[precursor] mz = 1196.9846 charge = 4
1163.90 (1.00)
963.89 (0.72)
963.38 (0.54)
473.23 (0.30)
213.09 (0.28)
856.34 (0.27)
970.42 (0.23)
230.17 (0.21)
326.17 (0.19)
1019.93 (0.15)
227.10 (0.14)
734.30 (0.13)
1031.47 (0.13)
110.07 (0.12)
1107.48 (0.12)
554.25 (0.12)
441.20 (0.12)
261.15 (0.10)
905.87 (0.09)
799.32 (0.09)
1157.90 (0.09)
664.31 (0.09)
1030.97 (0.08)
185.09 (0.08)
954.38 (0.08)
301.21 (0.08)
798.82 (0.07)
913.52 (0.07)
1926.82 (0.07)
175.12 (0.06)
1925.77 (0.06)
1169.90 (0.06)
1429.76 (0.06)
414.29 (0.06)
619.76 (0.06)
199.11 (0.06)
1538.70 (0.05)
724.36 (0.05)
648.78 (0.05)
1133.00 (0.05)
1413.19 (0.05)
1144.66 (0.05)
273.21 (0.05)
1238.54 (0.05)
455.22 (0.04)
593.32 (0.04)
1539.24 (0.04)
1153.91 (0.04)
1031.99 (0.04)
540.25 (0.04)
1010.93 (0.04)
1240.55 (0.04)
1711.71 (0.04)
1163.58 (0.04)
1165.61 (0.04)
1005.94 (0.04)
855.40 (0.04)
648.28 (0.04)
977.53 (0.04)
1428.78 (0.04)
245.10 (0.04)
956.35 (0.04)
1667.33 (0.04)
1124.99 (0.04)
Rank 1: [TMT6plex]-FSEMMDHMGGDEDVDLPEVDGADDDS[Phospho]QDSDDEK[TMT6plex]M[Oxidation]PDLE
Est. probability: 60%
Close rivals: [TMT6plex]-FSEMMDHMGGDEDVDLPEVDGADDDSQDS[Phospho]DDEK[TMT6plex]M[Oxidation]PDLE 30%
Assignments (best match): 261.15 y(2)+, 473.23 y(4)+, 593.32 b(3)+, 724.36 b(4)+, 855.40 b(5)+, 970.42 b(6)+, 1107.48 b(7)+, 554.25 b(7)++, 619.76 b(8)++, 648.28 b(9)++, 734.30 b(11)++, 798.82 b(12)++, 856.34 b(13)++, 905.87 b(14)++, 1925.77 b(15)+, 963.38 b(15)++, 1019.93 b(16)++, 455.22 y(4)-H2O+, 913.52 y(6)-CH4SO+, 954.38 b(15)-H2O++, 1010.93 b(16)-H2O++, 326.17 int. DLP, 441.20 int. PEVD, 110.07 imm(H), 230.17 whole tag, 648.78 b(9)++ M+1, 799.32 b(12)++ M+1, 963.89 b(15)++ M+1

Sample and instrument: In terms of species, the sample is from Rattus norvegicus. Sample details: strain: INS-1E; material: cell lysate; medium: Krebs-Ringer bicarbonate HEPES buffer; extract: TiO2 phosphopeptide-enriched; multiplexed conditions: high glucose 16.7 mM and low glucose 2.5 mM at 5, 30 and 60 min. Protein digestion was performed with trypsin. Instrument = LTQ Orbitrap Elite.